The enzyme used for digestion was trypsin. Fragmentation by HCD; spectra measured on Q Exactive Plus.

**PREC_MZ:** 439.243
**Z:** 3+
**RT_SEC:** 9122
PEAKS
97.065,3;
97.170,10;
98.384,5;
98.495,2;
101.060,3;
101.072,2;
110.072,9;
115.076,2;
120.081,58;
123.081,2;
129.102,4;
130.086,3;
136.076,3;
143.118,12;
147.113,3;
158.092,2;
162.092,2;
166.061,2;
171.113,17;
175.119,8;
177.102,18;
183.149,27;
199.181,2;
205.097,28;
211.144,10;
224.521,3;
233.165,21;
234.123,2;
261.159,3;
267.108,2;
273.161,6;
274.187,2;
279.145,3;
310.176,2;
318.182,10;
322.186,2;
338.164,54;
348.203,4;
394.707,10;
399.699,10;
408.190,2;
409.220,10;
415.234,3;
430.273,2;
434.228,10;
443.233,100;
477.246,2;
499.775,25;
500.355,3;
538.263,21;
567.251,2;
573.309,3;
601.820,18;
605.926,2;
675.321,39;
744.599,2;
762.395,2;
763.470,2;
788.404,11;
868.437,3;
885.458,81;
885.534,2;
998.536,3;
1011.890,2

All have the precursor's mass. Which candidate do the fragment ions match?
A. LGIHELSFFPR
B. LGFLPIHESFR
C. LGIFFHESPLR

B, sequence LGFLPIHESFR. How many b and y ions does each candidate match? 4 for A, 16 for B and 6 for C.

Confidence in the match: confident, 99%
Peak annotations:
| m/z | ion |
|---|---|
| 443.233 | y(7)^2+ |
| 885.458 | y(7) |
| 120.081 | imm. F |
| 338.164 | y(5)^2+ |
| 675.321 | y(5) |
| 205.097 | internal GF |
| 183.149 | internal LP-CO |
| 499.775 | y(8)^2+ |
| 538.263 | y(4) |
| 233.165 | internal FL-CO |
| 177.102 | internal GF-CO |
| 601.820 | y(10)^2+ |
| 171.113 | b(2) |
| 143.118 | a(2) |
| 788.404 | y(6) |
| 211.144 | internal LP |
| 318.182 | b(3) |
| 394.707 | y(6)^2+ |
| 409.220 | y(3) |
| 434.228 | y(7)-H2O^2+ |
| 110.072 | imm. H |
| 175.119 | y(1) |
| 348.203 | internal PIH |
| 998.536 | y(8) |
| 573.309 | y(9)^2+ |
| 261.159 | internal FL |
| 415.234 | internal GFLP |
| 868.437 | y(7)-NH3 |
| 477.246 | internal PIHE |
| 322.186 | y(2) |
| 267.108 | internal HE |
| 158.092 | y(1)-NH3 |